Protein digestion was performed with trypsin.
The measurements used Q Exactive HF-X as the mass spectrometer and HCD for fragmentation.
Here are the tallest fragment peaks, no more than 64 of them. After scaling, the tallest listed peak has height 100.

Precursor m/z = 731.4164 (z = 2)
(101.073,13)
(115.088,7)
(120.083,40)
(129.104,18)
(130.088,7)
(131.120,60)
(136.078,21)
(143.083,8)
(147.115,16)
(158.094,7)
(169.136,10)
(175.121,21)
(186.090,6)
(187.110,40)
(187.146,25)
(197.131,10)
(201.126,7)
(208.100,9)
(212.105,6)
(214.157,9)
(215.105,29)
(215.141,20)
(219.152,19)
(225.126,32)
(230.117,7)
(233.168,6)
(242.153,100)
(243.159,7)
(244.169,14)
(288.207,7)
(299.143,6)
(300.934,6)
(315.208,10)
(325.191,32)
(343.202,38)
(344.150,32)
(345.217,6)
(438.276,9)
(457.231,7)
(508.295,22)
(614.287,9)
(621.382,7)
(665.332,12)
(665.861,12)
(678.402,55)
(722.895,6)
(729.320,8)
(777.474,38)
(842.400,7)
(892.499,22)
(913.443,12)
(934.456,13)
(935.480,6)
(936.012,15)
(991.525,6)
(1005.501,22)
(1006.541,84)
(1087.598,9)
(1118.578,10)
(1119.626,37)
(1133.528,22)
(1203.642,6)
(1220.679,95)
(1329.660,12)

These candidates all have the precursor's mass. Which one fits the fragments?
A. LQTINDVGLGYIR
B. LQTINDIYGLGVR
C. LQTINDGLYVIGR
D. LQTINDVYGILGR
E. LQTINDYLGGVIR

(A)
Totals of matched b and y ions: 12 for A, 8 for B, 8 for C, 9 for D and 9 for E.

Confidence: 0.99
What each peak is:
mz,ion
242.153,b2
1220.679,y11
1006.541,y9
678.402,y6
187.110,internal-DV-CO
777.474,y7
343.202,b3
1119.626,y10
325.191,b3-H2O
225.126,b2-NH3
215.105,internal-DV
187.146,internal-TI-CO
892.499,y8
508.295,y4
175.121,y1
136.078,Imm-Y
215.141,internal-TI
101.073,Imm-Q
197.131,internal-TI-H2O
315.208,a3
438.276,b4-H2O
214.157,a2
621.382,y5
288.207,y2
230.117,internal-QT
158.094,y1-NH3
212.105,internal-QT-H2O
1203.642,y11-NH3